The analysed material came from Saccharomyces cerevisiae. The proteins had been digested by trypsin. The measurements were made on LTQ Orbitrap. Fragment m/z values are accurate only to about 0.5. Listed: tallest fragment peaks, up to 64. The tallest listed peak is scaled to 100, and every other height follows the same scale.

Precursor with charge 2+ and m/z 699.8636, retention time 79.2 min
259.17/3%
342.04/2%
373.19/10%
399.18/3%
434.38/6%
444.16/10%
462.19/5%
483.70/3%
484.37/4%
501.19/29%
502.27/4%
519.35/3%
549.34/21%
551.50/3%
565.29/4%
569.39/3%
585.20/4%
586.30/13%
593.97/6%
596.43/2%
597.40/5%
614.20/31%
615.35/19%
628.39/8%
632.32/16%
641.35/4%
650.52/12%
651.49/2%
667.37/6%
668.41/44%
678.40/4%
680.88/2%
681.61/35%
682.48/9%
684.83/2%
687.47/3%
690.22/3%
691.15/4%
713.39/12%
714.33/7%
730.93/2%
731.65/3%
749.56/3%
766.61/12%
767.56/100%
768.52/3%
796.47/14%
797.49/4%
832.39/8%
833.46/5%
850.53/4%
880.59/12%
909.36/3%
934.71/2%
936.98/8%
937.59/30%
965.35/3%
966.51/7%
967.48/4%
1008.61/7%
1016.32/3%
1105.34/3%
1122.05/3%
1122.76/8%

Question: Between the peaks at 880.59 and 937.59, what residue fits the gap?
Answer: A residue mass of 57.02, that of glycine (G), matches the observed gap of 57.00.

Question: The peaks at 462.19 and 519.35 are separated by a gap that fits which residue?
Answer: Observed difference: 57.16. Matching residue: glycine (G). Residue mass: 57.02.

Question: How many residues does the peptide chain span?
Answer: Length: 13 residues.

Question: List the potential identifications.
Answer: EFNAGIVLDDATK(+6.02)
How sure: secure
Other contenders: -

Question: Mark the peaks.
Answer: y6+ at 668.41; y7+ at 767.56; y8+ at 880.59; y9+ at 937.59; y10+ at 1008.61; y11+ at 1122.76; b4+ at 462.19; b5+ at 519.35; b6+ at 632.32; y7-H2O+ at 749.56; b2-H2O+ at 259.17; b3-H2O+ at 373.19; b4-H2O+ at 444.16; b5-H2O+ at 501.19; b7-H2O+ at 713.39; y7+ M+1 at 768.52

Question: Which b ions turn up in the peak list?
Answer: b4, b5 and b6.

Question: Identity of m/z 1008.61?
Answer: The signal at m/z 1008.61 is annotated y10+: the last 10 residues (AGIVLDDATK), charge 1+.

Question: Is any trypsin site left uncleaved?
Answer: Count: 0.